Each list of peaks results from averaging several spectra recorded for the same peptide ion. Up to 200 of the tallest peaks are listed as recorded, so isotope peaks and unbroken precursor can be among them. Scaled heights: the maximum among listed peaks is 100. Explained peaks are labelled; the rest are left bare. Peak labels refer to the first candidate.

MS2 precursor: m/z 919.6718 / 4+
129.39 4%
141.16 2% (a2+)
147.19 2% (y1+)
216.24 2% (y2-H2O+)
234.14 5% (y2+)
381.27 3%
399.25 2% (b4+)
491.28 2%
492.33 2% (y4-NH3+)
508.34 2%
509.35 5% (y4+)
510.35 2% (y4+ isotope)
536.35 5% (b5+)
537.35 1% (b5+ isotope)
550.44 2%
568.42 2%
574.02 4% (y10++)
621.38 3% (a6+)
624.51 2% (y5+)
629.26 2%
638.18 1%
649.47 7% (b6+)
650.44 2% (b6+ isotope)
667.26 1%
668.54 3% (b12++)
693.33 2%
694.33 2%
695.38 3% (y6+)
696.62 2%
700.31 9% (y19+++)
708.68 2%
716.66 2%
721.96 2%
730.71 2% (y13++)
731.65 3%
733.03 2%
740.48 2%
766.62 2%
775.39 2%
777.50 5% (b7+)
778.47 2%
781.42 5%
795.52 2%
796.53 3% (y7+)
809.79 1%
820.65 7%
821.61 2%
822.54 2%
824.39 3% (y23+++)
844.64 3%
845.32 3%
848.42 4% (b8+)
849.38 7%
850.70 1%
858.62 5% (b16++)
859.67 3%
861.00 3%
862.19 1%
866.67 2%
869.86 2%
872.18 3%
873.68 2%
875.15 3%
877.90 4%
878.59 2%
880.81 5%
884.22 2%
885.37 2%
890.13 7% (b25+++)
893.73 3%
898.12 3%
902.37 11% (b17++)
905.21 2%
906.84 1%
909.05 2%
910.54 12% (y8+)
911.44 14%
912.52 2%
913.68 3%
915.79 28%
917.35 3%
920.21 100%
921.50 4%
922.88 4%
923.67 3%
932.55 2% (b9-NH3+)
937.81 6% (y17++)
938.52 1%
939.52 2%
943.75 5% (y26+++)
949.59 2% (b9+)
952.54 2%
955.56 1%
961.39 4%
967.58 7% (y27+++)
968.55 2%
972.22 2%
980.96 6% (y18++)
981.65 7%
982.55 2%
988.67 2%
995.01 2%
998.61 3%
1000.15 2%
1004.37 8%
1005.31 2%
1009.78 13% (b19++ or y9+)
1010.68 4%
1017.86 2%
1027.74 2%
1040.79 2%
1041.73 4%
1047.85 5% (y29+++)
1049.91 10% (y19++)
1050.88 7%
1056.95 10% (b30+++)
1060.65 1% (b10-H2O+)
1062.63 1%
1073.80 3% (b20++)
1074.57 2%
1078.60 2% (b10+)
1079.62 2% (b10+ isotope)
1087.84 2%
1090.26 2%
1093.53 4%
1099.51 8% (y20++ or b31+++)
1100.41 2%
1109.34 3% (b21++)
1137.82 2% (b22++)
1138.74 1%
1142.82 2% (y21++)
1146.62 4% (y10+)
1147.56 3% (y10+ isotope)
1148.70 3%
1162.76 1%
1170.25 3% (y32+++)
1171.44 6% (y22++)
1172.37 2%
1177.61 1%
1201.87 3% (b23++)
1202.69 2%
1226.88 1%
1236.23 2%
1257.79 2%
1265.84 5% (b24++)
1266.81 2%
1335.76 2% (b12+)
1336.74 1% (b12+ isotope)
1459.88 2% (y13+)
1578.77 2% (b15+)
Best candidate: APDDHLQATEQEGSVHSSQQAGQQHVNTADQFSK (99%)
Mods: none | Calculated mass: 3674.6582 Da | Order taken from the database: A1-P2, S14-V15, S18-Q20, Q31-F32

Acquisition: Organism of origin: Zea mays. Tandem mass spectra were obtained by HCD. Fragments were measured at unit resolution, so match them within 0.5 m/z.